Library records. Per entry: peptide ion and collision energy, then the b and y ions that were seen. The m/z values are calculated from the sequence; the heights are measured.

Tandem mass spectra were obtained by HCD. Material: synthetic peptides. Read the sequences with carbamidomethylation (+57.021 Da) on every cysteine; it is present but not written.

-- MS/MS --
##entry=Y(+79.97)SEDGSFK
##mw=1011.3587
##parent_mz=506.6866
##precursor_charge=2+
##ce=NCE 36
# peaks
147.113 <63%> y(1)
294.181 <68%> y(2)
331.069 <21%> b(2)
381.213 <21%> y(3)
438.235 <90%> y(4)
460.112 <2%> b(3)
553.262 <75%> y(5)
682.304 <71%> y(6)
769.336 <100%> y(7)

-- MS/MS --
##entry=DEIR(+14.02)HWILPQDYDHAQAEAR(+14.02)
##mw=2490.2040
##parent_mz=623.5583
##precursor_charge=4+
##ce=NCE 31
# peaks
189.135 <2%> y(1)
245.077 <2%> b(2)
260.172 <8%> y(2)
333.172 <1%> b(5)++
389.214 <1%> y(3)
398.707 <4%> y(7)++
426.212 <41%> b(6)++
460.251 <6%> y(4)
472.216 <24%> y(12)+++
482.754 <32%> b(7)++
509.911 <3%> y(13)+++
528.278 <2%> b(4)
537.752 <4%> y(9)++
539.296 <16%> b(8)++
588.310 <8%> y(5)
595.265 <8%> y(10)++
611.629 <1%> b(14)+++
659.347 <9%> y(6)
665.337 <26%> b(5)
707.821 <100%> y(12)++
709.365 <2%> b(11)++
749.719 <2%> y(18)+++
764.363 <21%> y(13)++
796.406 <9%> y(7)
820.905 <3%> y(14)++
848.410 <3%> b(13)++
851.416 <10%> b(6)
911.433 <5%> y(8)
964.500 <8%> b(7)
1074.496 <3%> y(9)
1077.584 <11%> b(8)
1189.523 <5%> y(10)
1317.582 <1%> y(11)

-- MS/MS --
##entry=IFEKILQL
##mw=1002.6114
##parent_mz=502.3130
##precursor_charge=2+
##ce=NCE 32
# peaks
132.102 <50%> y(1)
260.160 <25%> y(2)
261.160 <45%> b(2)
372.237 <16%> y(6)++
373.245 <13%> y(3)
390.202 <16%> b(3)
518.297 <14%> b(4)
614.424 <21%> y(5)
631.381 <38%> b(5)
743.466 <100%> y(6)
744.465 <59%> b(6)
872.524 <9%> b(7)